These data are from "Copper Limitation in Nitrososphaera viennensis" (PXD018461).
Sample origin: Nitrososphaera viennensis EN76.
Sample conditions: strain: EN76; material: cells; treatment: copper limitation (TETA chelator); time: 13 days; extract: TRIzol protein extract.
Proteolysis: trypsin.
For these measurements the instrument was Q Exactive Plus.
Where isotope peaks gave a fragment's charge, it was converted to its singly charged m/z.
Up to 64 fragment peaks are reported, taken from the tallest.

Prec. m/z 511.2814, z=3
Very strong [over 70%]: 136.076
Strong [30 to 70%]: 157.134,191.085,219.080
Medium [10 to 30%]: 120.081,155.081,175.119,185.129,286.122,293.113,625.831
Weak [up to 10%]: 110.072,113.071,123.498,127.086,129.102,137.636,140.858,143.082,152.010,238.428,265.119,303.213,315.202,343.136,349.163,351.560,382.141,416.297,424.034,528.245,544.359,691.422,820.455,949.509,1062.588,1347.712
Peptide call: IAPGMLEEFQIKR
Confidence in the match: 0.99
Mods: none
Molecular formula: C69H114N18O19S
Theoretical neutral mass: 1530.8228 Da
Bond coverage: 10 of 12
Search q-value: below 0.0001
Protein match: DNA-directed RNA polymerase subunit beta (rpoB, A0A060HG39)
Measured neutral mass: 1530.822 Da
Order not fixed by the main ion series: I1-A2, G4-M5
Assigned peaks: immonium F at 120.081, a2 at 157.134, y1 at 175.119, b2 at 185.129, internal PGM at 286.122, y2 at 303.213, y3 at 416.297, internal PGMLE at 528.245, y4 at 544.359, y10 2+ at 625.831, y5 at 691.422, y6 at 820.455, y7 at 949.509, y8 at 1062.588, y11 at 1347.712